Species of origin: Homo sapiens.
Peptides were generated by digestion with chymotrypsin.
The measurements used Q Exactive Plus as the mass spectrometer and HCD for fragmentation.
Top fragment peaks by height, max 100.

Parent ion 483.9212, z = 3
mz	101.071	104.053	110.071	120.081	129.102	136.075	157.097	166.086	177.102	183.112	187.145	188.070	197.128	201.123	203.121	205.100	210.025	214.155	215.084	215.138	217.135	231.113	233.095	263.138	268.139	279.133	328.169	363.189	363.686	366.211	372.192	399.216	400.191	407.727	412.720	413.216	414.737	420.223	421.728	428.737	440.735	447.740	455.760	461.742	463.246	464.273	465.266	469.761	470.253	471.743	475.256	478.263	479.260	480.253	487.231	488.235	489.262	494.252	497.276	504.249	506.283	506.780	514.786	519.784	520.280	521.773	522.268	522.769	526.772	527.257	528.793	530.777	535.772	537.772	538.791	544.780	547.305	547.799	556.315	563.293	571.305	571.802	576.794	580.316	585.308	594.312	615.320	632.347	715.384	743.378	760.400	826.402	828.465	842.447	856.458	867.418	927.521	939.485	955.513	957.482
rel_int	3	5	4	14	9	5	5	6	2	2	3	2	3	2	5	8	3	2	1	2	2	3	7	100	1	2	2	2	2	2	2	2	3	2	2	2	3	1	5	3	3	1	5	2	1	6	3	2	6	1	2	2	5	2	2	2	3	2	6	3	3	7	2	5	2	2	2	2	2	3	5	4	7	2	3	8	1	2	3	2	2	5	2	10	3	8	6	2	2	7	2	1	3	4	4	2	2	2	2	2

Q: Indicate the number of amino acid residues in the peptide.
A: 12 amino acid residues.

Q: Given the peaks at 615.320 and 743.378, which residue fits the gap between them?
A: The match is glutamine (Q): gap 128.058, residue mass 128.059.

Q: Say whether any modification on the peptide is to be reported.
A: Nope.

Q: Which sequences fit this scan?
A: QRDSKQITMVPF (99%)

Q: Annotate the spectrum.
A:
263.138  y2
120.081  immonium F
544.780  b9++
594.312  b10++
205.100  internal TM-CO
535.772  b9-H2O++
233.095  internal TM
743.378  b6
166.086  y1
615.320  b5
470.253  b8-H2O++
479.260  b8++
104.053  immonium M
856.458  b7
585.308  b10-H2O++
828.465  a7
101.071  a1
428.737  b7++
187.145  internal IT-CO
400.191  b3
197.128  internal VP
215.138  internal IT
363.189  b6-H2O++
372.192  b6++
487.231  b4
715.384  a6
328.169  internal MVP
215.084  internal TM-H2O
268.139  b2-NH3
420.223  b7-NH3++

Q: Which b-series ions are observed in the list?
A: b3, b4, b5, b6, b7, b8, b9 and b10.